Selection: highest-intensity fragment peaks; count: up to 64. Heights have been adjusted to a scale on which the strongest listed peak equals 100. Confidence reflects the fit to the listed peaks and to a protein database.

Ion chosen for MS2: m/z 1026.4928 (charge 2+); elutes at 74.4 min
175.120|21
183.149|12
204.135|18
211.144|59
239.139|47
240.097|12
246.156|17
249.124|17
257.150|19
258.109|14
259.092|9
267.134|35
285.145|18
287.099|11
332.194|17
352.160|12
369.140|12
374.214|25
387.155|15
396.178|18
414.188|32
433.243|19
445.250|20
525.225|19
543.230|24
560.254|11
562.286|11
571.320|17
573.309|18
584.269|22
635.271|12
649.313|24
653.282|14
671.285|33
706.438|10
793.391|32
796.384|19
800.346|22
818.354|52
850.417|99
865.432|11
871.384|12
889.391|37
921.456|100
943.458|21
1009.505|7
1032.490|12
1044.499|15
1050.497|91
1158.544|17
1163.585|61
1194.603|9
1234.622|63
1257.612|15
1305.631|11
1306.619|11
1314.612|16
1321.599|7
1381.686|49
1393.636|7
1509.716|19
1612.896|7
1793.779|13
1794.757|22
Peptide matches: {"[Acetyl]-ELEEQFALEAGGYQAGAAR": "more likely than not"}
Ion assignments: y1 at 175.120, int. EQ-H2O at 240.097, y2 at 246.156, a2 at 257.150, int. EQ at 258.109, int. EE at 259.092, b2-H2O at 267.134, b2 at 285.145, y4 at 374.214, b3-H2O at 396.178, b3 at 414.188, y5 at 445.250, b4-H2O at 525.225, b4 at 543.230, y6 at 573.309, b5-H2O at 653.282, b5 at 671.285, y8 at 793.391, b6-H2O at 800.346, b6 at 818.354, y9 at 850.417, b7-H2O at 871.384, b7 at 889.391, y10 at 921.456, y11-H2O at 1032.490, y11 at 1050.497, y12 at 1163.585, y13 at 1234.622, y14 at 1381.686

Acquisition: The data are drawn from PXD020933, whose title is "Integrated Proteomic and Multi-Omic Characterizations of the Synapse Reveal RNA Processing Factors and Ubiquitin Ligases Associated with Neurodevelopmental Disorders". The study's record names Homo sapiens and Mus musculus. The sample: strain: hiPSC-derived induced neurons; material: induced neurons; time: 3 weeks; extract: postsynaptic density fraction. The proteins underwent trypsin digestion. MS2 spectra: HCD, acquired on Q Exactive.